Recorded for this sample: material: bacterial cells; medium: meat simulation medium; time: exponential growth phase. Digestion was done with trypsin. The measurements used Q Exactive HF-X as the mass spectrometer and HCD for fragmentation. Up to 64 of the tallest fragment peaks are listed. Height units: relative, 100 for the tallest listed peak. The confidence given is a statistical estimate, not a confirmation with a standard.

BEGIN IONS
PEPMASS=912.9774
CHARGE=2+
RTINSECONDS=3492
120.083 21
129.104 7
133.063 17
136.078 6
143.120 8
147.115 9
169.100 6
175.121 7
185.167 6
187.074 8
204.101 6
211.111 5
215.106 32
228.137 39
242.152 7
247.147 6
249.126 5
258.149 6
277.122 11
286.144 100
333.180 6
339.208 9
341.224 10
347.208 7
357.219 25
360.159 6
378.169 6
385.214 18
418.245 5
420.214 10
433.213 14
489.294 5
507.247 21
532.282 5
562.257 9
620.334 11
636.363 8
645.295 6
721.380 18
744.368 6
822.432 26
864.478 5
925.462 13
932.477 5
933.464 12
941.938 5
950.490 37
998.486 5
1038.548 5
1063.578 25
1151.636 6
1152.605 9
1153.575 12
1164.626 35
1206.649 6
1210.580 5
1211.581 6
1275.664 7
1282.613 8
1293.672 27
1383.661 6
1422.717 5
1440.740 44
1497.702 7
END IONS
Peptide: VDAVFETIQTTLSSGEK
Confidence in the match: high
Lower-ranked matches: -
Modified residues: none | Calculated monoisotopic mass: 1823.9153 Da | Precursor mass error: +13.7 ppm | Bond coverage: 14 of 16 | Precursor neutral mass: 1823.940 Da | Cleavage: one end was not made by the enzyme | Order taken from the database: V1-D2, G15-E16
What each peak is:
immonium F: 120.083
y_1-H2O: 129.104
y_1: 147.115
internal DA: 187.074
b_2: 215.106
internal IQ: 242.152
internal VF: 247.147
internal FE-CO: 249.126
a_3: 258.149
internal FE: 277.122
b_3: 286.144
y_3: 333.180
a_4: 357.219
internal FET-H2O: 360.159
internal FET: 378.169
b_4: 385.214
y_4: 420.214
internal DAVF: 433.213
y_5: 507.247
b_5: 532.282
y_6: 620.334
y_7: 721.380
b_7-H2O: 744.368
y_8: 822.432
y_9-H2O: 932.477
y_9-NH3: 933.464
y_9: 950.490
y_10: 1063.578
y_11: 1164.626
y_12-H2O: 1275.664
y_12: 1293.672
y_13: 1440.740